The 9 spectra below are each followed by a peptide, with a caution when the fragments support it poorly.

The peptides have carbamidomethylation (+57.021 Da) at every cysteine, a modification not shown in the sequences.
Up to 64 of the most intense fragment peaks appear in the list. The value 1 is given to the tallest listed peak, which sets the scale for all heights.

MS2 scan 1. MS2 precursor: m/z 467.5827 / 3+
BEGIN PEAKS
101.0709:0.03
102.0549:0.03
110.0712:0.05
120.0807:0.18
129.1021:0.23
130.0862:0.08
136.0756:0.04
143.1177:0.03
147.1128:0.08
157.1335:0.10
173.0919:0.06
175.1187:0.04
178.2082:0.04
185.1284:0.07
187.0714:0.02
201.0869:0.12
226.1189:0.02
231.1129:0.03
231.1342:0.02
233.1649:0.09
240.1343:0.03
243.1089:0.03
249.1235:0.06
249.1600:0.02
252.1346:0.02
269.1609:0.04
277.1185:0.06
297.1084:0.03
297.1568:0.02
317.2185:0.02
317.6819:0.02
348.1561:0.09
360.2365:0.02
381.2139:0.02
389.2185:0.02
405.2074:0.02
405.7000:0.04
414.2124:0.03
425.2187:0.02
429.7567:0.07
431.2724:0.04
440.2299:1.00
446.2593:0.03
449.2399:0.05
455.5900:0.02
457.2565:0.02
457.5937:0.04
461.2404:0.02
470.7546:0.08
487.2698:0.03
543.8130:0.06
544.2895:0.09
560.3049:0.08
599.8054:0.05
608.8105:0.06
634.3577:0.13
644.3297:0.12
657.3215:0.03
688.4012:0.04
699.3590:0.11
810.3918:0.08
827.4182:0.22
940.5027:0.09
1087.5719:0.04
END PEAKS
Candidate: no peptide assigned
Neutral mass: 1399.726 Da

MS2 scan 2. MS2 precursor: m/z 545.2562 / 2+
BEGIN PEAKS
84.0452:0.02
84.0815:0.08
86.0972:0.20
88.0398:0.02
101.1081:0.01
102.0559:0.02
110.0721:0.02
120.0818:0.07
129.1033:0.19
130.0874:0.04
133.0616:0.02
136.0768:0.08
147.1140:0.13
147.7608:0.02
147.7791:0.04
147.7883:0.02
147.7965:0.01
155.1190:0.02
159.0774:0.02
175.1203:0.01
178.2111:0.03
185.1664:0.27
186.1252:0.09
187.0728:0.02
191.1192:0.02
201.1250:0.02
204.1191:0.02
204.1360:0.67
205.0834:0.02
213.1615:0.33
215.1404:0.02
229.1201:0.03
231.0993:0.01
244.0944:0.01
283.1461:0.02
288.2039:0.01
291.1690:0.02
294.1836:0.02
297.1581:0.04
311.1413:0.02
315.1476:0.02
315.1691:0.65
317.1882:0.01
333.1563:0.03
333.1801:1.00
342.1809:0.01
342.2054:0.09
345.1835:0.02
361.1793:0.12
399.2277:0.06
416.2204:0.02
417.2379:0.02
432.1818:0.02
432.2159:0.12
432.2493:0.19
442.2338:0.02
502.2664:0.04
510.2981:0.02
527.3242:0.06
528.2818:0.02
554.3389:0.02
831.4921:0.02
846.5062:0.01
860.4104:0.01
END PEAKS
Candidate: [Acetyl]-Y[Phospho]KMIVEGK
Estimated confidence: confident, 99%
Neutral mass: 1088.498 Da
Assignments:
Imm-E-H2O	84.0452
Imm-K-NH3	84.0815
Imm-L/I	86.0972
Imm-K	101.1081
Imm-E	102.0559
y1-H2O	129.1033
y1-NH3	130.0874
Imm-Y	136.0768
y1	147.1140
int. EG-CO	159.0774
int. IV-CO	185.1664
y2-H2O	186.1252
int. EG	187.0728
int. VE-CO	201.1250
y2	204.1360
int. IV	213.1615
int. VE	229.1201
y3-H2O	315.1691
y3	333.1801
int. IVE	342.2054
int. IVEG	399.2277
y4	432.2493
y5-H2O	527.3242
y5-NH3	528.2818

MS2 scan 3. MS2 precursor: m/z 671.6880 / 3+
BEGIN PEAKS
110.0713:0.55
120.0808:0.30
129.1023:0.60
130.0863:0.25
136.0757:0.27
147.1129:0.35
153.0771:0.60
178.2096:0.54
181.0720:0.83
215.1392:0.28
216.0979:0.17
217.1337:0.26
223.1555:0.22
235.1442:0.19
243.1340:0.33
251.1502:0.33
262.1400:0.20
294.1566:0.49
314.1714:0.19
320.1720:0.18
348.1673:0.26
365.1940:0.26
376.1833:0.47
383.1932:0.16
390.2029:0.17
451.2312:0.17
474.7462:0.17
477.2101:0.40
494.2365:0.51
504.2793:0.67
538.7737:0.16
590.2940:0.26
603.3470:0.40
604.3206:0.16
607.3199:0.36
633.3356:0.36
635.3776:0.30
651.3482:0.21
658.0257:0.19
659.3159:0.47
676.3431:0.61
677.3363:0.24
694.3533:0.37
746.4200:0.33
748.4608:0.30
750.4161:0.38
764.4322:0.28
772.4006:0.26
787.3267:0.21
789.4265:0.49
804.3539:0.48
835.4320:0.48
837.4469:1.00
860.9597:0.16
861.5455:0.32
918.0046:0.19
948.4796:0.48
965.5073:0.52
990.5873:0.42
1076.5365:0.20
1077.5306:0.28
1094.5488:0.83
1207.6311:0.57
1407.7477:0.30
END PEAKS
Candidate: [Acetyl]-HLAEISLLEQSFVKNDK
Estimated confidence: fairly confident, 90%
Neutral mass: 2012.042 Da
Assignments:
Imm-H	110.0713
Imm-F	120.0808
y1-H2O	129.1023
y1-NH3	130.0863
y1	147.1129
y2	262.1400
int. LAE	314.1714
y3	376.1833
y8-NH3++	474.7462
y4	504.2793
y9-H2O++	538.7737
y5	603.3470
y10++	604.3206
y6	750.4161
y7	837.4469
y15++	860.9597
y8-NH3	948.4796
y8	965.5073
y9-H2O	1076.5365
y9-NH3	1077.5306
y9	1094.5488
y10	1207.6311
y12	1407.7477

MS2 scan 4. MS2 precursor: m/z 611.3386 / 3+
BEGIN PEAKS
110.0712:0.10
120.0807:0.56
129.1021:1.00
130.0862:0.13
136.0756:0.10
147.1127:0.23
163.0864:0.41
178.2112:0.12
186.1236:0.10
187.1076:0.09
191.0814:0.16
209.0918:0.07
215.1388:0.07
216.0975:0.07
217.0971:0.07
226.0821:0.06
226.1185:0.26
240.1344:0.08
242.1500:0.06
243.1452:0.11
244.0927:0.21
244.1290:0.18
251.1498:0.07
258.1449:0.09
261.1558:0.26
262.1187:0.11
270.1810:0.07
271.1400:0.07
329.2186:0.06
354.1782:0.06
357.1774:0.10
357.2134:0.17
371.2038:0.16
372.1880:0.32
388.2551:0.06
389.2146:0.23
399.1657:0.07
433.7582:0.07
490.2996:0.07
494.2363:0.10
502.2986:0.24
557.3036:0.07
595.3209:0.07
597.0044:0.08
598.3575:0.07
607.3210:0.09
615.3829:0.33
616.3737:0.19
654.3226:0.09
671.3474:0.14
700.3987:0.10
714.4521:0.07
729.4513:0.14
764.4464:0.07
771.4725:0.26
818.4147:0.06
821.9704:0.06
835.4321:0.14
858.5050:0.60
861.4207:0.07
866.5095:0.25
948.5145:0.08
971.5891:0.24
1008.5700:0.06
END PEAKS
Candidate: [Acetyl]-FN[Deamidated]KENGKLSGVLIQNK
Estimated confidence: tentative, 50%
Alternative assignments: [Acetyl]-FNKEN[Deamidated]GKLSGVLIQNK - doubtful, 20%; [Acetyl]-FNKENGKLSGVLIQNK selected as M+1 - doubtful, 15%
Either deamidation, or the instrument picked a heavier isotope.
Neutral mass: 1830.994 Da
Assignments (top candidate):
Imm-F	120.0807
y1-H2O	129.1021
y1-NH3	130.0862
y1	147.1127
int. GK	186.1236
int. EN-CO	216.0975
int. EN-H2O	226.0821
int. KE-H2O	240.1344
int. IQ	242.1500
y2-H2O	243.1452
int. EN	244.0927
y2-NH3	244.1290
int. KE	258.1449
y2	261.1558
int. GVL	270.1810
int. KLS	329.2186
int. LSGV	357.2134
y3-H2O	371.2038
y3-NH3	372.1880
y3	389.2146
y4	502.2986
y5-NH3	598.3575
y5	615.3829
y13++	700.3987
y6	714.4521
y14++	764.4464
y7	771.4725
y8	858.5050
y9	971.5891

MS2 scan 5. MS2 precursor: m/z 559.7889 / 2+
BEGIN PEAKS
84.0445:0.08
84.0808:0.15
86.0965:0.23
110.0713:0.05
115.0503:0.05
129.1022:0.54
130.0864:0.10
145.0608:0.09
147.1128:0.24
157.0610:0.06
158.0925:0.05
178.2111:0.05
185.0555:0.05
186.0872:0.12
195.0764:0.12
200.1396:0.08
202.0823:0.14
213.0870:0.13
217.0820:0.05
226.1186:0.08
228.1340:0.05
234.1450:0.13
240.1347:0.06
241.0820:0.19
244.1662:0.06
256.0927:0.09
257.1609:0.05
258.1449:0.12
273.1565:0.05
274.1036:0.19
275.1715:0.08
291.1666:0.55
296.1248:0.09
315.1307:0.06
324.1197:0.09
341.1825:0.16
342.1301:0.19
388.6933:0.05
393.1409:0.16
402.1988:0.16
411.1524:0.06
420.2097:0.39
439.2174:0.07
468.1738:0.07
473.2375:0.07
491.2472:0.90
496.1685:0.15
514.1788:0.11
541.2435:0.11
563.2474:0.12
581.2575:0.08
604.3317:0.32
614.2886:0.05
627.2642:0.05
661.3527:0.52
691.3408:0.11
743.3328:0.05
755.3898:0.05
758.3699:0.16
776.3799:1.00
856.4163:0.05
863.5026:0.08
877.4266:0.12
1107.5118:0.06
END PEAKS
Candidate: [Acetyl]-QLGISSDTQK
Estimated confidence: confident, 99%
Neutral mass: 1117.563 Da
Assignments:
Imm-Q-NH3	84.0445
Imm-K-NH3	84.0808
Imm-L/I	86.0965
y1-H2O	129.1022
y1-NH3	130.0864
y1	147.1128
y2-H2O	257.1609
y2-NH3	258.1449
y2	275.1715
b3	341.1825
y4-H2O	473.2375
y4	491.2472

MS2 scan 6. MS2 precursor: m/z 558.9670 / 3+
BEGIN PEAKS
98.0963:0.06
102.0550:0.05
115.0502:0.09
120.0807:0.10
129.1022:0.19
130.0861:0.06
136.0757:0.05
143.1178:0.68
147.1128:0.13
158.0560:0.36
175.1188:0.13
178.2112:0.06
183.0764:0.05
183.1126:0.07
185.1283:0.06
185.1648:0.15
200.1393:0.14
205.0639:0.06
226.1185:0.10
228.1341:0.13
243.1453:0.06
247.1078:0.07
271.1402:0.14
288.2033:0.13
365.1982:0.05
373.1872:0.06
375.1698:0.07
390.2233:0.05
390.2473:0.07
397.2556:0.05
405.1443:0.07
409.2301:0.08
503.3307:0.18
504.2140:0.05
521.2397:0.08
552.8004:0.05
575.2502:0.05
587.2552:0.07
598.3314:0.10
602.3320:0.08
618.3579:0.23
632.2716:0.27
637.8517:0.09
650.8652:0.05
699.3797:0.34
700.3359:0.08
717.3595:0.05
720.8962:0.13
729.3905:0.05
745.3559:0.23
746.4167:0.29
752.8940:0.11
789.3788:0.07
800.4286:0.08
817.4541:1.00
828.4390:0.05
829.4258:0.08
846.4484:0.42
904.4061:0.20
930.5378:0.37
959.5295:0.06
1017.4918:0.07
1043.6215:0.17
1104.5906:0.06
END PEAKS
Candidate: [Acetyl]-LSMEQLIAQDLSKR selected as M+1
Estimated confidence: fairly confident, 95%
Neutral mass: 1673.879 Da (M+1 peak)
Assignments:
Imm-E	102.0550
y1	175.1188
y6-NH3++	365.1982
y3	390.2473
y7++	409.2301
y4	503.3307
y5	618.3579
y11++	650.8652
y6-NH3	729.3905
y6	746.4167
y7-NH3	800.4286
y7	817.4541
y8	930.5378
y9	1043.6215

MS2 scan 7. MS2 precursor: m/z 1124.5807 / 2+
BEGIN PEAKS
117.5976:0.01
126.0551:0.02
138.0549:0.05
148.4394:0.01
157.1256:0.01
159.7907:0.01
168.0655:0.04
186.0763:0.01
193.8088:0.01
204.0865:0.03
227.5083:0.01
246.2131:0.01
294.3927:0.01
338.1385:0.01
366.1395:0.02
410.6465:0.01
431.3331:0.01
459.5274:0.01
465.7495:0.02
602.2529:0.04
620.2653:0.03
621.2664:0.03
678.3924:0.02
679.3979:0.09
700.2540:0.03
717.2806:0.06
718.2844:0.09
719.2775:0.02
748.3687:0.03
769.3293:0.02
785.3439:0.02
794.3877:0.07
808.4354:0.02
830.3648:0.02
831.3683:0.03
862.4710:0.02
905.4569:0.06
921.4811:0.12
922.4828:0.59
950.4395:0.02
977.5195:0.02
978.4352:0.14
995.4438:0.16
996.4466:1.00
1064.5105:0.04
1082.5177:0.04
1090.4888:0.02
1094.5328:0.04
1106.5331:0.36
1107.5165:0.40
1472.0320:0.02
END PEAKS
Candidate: no peptide assigned
Neutral mass: 2247.147 Da

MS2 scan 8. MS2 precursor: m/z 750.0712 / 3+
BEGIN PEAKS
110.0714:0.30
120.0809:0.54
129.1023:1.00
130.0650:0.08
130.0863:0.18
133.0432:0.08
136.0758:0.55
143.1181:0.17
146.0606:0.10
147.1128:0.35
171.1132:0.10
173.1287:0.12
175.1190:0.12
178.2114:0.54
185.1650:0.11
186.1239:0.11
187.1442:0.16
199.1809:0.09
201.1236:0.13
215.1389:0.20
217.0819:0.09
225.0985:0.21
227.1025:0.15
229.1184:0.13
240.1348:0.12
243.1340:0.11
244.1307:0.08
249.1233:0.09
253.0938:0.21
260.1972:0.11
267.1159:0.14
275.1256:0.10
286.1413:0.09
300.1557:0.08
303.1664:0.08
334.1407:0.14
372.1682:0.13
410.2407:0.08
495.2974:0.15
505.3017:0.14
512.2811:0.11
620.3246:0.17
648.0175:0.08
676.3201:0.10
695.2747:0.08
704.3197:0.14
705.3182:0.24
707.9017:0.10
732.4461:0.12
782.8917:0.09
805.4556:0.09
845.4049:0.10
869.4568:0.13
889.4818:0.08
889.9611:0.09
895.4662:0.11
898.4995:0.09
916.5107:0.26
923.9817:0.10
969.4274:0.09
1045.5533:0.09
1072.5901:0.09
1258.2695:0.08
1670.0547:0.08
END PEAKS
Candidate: none found
Neutral mass: 2247.192 Da

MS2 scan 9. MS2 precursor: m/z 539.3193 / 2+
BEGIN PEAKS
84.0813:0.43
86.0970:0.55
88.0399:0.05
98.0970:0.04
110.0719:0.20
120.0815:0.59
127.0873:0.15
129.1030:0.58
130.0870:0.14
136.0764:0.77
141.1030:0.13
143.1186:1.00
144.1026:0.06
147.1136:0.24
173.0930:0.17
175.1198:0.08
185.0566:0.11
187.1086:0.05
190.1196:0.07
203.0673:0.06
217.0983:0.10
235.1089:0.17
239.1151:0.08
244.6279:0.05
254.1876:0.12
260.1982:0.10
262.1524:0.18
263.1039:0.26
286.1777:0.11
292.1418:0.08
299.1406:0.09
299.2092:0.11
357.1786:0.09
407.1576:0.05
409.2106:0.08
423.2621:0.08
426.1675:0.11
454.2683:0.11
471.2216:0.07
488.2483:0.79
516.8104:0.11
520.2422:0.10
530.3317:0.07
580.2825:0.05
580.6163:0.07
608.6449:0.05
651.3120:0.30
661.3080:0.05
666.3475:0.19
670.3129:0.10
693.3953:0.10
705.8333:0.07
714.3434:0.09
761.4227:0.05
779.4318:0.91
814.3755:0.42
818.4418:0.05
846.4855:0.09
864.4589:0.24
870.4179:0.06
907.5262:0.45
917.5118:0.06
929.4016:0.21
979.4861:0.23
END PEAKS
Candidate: [Acetyl]-KKINYLEK
Estimated confidence: fairly confident, 95%
Neutral mass: 1076.624 Da
Assignments:
Imm-K-NH3	84.0813
Imm-L/I	86.0970
y1-H2O	129.1030
y1-NH3	130.0870
Imm-Y	136.0764
a1	143.1186
y1	147.1136
b2	299.2092
y7++	454.2683
int. NYLE	520.2422
y5	666.3475
y6-H2O	761.4227
y6	779.4318
y7	907.5262

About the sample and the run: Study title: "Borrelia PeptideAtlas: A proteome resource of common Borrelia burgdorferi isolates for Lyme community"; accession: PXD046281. Taxonomy: Borreliella burgdorferi.